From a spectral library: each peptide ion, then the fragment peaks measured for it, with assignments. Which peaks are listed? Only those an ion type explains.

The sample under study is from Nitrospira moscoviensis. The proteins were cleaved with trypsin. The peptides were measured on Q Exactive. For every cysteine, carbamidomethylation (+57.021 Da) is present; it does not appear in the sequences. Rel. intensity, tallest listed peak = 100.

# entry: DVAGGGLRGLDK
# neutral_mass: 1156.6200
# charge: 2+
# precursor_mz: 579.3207
m/e | relative abundance | label
84.082 | 10 | immonium K-17
86.097 | 17 | immonium L/I
88.040 | 2 | a1
101.072 | 3 | AG-28 internal
112.087 | 1 | immonium R-17
129.066 | 2 | AG internal
129.103 | 14 | y1-18
130.087 | 8 | y1-17
143.118 | 2 | VA-28 internal
147.113 | 13 | y1
171.113 | 2 | VA internal
187.108 | 100 | a2
215.103 | 41 | b2
262.141 | 6 | y2
286.141 | 4 | b3
408.241 | 2 | y8^2
432.242 | 2 | y4
436.752 | 5 | y9^2
472.271 | 10 | y10^2
726.392 | 7 | b8
758.446 | 2 | y7
872.495 | 18 | y9
896.488 | 1 | b10
926.503 | 2 | y10-17
943.533 | 25 | y10
Chance of being right: 0.99

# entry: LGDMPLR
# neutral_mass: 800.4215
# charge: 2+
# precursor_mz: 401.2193
m/e | relative abundance | label
70.066 | 13 | immonium P
86.097 | 100 | immonium L/I
88.040 | 2 | immonium D
104.053 | 2 | immonium M
112.087 | 2 | immonium R-17
143.118 | 5 | a2
158.093 | 2 | y1-17
171.114 | 4 | b2
175.119 | 17 | y1
271.177 | 2 | y2-17
286.140 | 6 | b3
288.205 | 2 | y2
368.230 | 3 | y3-17
385.258 | 6 | y3
516.297 | 10 | y4
631.320 | 2 | y5
Chance of being right: 0.99